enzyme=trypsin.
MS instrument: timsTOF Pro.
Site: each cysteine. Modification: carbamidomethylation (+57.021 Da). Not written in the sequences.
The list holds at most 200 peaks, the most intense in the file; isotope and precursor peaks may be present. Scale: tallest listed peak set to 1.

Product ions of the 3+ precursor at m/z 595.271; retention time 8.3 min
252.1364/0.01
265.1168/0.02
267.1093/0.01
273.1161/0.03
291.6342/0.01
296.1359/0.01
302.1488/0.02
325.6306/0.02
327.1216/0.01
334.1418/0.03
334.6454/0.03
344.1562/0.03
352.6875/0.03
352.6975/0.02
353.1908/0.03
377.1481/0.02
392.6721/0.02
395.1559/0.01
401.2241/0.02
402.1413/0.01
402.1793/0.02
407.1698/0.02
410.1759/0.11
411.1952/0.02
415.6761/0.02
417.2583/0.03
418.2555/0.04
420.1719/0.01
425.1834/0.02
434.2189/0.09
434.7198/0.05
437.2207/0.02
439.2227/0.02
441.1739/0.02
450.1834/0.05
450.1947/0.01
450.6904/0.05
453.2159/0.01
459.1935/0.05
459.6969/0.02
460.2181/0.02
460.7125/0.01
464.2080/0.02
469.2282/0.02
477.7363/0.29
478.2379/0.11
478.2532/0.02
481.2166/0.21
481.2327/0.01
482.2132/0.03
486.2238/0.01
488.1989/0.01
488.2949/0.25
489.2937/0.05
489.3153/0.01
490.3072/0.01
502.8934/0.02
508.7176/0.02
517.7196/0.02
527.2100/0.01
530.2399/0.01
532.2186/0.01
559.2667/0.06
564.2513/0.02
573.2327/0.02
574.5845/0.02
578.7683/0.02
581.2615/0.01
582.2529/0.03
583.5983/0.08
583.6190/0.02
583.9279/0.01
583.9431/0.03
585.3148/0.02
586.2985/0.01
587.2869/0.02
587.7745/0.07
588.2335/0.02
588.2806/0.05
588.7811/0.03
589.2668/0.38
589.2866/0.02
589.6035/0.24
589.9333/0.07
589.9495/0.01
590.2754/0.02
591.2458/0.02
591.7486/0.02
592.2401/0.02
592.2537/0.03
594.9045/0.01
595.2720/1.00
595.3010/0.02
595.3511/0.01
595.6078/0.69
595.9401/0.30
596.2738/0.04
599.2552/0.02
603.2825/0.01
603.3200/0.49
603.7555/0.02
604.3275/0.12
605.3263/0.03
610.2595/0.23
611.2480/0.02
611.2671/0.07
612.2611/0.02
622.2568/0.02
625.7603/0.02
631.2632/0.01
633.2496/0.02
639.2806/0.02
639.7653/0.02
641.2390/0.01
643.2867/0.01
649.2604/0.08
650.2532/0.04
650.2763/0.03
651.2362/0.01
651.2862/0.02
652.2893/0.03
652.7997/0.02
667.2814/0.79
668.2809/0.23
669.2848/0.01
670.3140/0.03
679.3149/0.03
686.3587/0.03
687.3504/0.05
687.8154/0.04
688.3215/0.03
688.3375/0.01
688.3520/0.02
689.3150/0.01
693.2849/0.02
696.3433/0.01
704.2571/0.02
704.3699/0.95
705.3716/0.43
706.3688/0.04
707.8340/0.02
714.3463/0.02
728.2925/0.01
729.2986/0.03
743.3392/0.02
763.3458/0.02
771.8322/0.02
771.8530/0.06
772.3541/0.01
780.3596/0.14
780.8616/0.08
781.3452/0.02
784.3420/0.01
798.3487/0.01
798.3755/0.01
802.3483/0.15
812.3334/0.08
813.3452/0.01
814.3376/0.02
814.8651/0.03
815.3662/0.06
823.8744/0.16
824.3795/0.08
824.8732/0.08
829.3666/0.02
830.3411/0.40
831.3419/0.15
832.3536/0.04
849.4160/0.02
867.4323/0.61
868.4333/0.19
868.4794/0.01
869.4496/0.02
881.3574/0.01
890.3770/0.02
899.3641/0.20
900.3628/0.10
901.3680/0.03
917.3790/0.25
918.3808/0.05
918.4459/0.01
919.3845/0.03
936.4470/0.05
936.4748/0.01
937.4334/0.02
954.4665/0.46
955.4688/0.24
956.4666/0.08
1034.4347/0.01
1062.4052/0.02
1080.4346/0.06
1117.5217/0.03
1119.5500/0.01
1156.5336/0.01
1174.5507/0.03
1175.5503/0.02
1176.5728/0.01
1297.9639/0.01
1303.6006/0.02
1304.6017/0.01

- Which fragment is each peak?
  y3 +NKR 417.2583; y4 +A 488.2949; y5 +D 603.3200; y6 +T 704.3699; y6++ 352.6875; y7 +Y 867.4323; y7++ 434.2189; y8 +S 954.4665; y8++ 477.7363; y9 +Y 1117.5217; y9++ 559.2667; y10 +G 1174.5507; y10++ 587.7745; y11 +E 1303.6006; y12++ +A 687.8154; y14++ +GQ 780.3596; y15++ +S 823.8744; b4 410.1759; b5 +A 481.2166; b6 +E 610.2595; b7 +G 667.2814; b7++ 334.1418; b8 +Y 830.3411; b8++ 415.6761; b9 +S 917.3790; b9++ 459.1935; b10 +Y 1080.4346; b11++ +T 591.2458; y5-H2O 585.3148; y5-NH3 586.2985; y6-H2O 686.3587; y6-NH3 687.3504; y7-H2O 849.4160; y8-H2O 936.4470; y8-NH3 937.4334; y8-NH3++ 469.2282; y10-H2O 1156.5336; y10-H2O++ 578.7683; y11-H2O++ 643.2867; y12-NH3++ 679.3149; y13-NH3++ 743.3392; y14-NH3++ 771.8530; y15-H2O++ 814.8651; y15-NH3++ 815.3662; b6-H2O 592.2537; b7-H2O 649.2604; b7-NH3 650.2532; b7-NH3++ 325.6306; b8-H2O 812.3334; b9-H2O 899.3641; b9-H2O++ 450.1834; a7 639.2806; a8 802.3483; prec-H2O+++ 589.2668; prec+++ 595.2720; int(YT) 265.1168; int(SGQA) 344.1562; b7++ isotope 334.6454; y7++ isotope 434.7198; b9++ isotope 459.6969; y8++ isotope 478.2379; y4 isotope 489.2937; y10++ isotope 588.2806; y10++ 2nd isotope 588.7811; y10++ 3rd isotope 589.2866; prec-H2O+++ isotope 589.6035; prec-H2O+++ 2nd isotope 589.9333; b11++ isotope 591.7486; prec+++ isotope 595.6078; prec+++ 2nd isotope 595.9401; prec+++ 3rd isotope 596.2738; y5 isotope 604.3275; y5 2nd isotope 605.3263; b6 isotope 611.2671; b7 isotope 668.2809; b7 2nd isotope 669.2848; y12++ isotope 688.3215; y6 isotope 705.3716; y6 2nd isotope 706.3688; y14-NH3++ isotope 772.3541; y14++ isotope 780.8616; y15++ isotope 824.3795; b8 isotope 831.3419; y7 isotope 868.4333; b9-H2O isotope 900.3628; b9-H2O 2nd isotope 901.3680; b9 isotope 918.3808; b9 2nd isotope 919.3845; y8 isotope 955.4688; y8 2nd isotope 956.4666; y10 isotope 1175.5503; y11 isotope 1304.6017

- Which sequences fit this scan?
  HSGQAEGYSYTDANKR
Confidence in the match: secure, 99%

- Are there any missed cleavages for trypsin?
  missed=1; after K15.

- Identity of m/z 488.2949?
  mz=488.2949; ion=y4; description=the last 4 residues (ANKR), charge 1+